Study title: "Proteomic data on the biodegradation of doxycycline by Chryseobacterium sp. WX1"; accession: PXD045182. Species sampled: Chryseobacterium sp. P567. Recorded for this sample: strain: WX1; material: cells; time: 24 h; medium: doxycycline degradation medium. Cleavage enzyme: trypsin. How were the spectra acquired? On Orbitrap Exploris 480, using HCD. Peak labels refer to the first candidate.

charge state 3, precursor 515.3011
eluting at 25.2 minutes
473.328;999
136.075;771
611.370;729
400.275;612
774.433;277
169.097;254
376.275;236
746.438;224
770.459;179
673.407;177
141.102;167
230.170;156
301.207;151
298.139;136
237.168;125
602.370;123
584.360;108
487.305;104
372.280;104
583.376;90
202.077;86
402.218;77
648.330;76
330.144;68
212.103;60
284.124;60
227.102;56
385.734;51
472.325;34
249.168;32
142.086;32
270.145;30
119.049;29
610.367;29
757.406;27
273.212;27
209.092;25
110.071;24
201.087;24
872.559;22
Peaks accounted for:
m/z 136.075: Y immonium
m/z 141.102: internal PA-CO
m/z 169.097: internal PA
m/z 201.087: internal AE
m/z 209.092: internal EP-H2O
m/z 212.103: internal PN
m/z 227.102: internal EP
m/z 230.170: tag ion
m/z 237.168: y(2)++
m/z 273.212: a(1)
m/z 298.139: internal PAE
m/z 301.207: b(1)
m/z 372.280: a(2)
m/z 376.275: y(1)
m/z 385.734: y(5)++
m/z 400.275: b(2)
m/z 473.328: y(2)
m/z 583.376: a(4)
m/z 584.360: y(3)-H2O
m/z 602.370: y(3)
m/z 611.370: b(4)
m/z 673.407: y(4)
m/z 746.438: a(5)
m/z 757.406: b(5)-NH3
m/z 770.459: y(5)
m/z 774.433: b(5)
Peptide call: (+229.16)-AVPNYPAEPK(+229.16)
Reliability: 0.99
Other candidates: none
PTMs: a TMT 6/10/11-plex tag on the N-terminus and a TMT 6/10/11-plex tag on K10; Chemical formula: C66[13C]8H116N14[15N]2O19; Calculated mass: 1542.8812 Da; Mass error: +0.2 ppm; Cleavages seen: 8 of 9; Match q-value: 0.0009; Precursor neutral mass: 1542.881 Da; Specificity: one end was not made by the enzyme